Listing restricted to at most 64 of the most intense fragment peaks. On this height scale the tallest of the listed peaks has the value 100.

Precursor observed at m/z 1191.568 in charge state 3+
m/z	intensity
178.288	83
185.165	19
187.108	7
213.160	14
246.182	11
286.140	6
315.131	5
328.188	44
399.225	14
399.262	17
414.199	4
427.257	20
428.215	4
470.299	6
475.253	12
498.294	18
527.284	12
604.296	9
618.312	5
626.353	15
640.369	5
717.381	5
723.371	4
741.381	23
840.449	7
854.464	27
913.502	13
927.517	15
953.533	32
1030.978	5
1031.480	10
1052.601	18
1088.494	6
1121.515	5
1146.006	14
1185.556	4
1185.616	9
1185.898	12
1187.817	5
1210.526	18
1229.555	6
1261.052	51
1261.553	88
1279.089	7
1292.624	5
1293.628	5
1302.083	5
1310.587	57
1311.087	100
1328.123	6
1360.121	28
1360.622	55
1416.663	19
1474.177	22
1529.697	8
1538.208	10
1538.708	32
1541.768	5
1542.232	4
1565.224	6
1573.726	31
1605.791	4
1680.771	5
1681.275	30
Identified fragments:
246.182: y2
475.253: y5
604.296: y6
717.381: y7
913.502: y9
1292.624: y12
1030.978: y19++
1088.494: y20++
1146.006: y21++
1210.526: y22++
1261.052: y23++
1310.587: y24++
1360.121: y25++
1416.663: y26++
1474.177: y27++
1538.208: y28++
1573.726: y29++
1680.771: y31++
213.160: b2
328.188: b3
427.257: b4
498.294: b5
626.353: b6
741.381: b7
854.464: b8
953.533: b9
1052.601: b10
1302.083: y24-NH3++
1328.123: y25-CH4SO++
1529.697: y28-NH3++
1565.224: y29-NH3++
723.371: b7-H2O
185.165: a2
399.262: a4
470.299: a5
1185.556: precursor-H2O+++
1185.898: precursor-NH3+++
286.140: int. DVA
315.131: int. AQD
399.225: int. VIEG
414.199: int. DVAQ
428.215: int. AQDL
1031.480: y19++ iso1
1261.553: y23++ iso1
1293.628: y12 iso1
1311.087: y24++ iso1
1360.622: y25++ iso1
1538.708: y28++ iso1
Top hit: LVDVAQDLVVTEDDC[+71.0371]GTHEGIMM[+15.9949]TPVIEGGDVK 0.35 / LVDVAQDLVVTEDDC[+71.0371]GTHEGIM[+15.9949]MTPVIEGGDVK 0.30 / another sequence or form 0.35
Observed mass: 3571.682 Da

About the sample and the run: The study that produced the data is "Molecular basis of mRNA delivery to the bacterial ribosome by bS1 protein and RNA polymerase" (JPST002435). In terms of species, the sample is from Escherichia coli. Conditions of this sample: fraction: peptide SEC fraction 5. Proteins were digested with trypsin. Acquisition details: instrument Orbitrap Fusion Lumos, fragmentation HCD.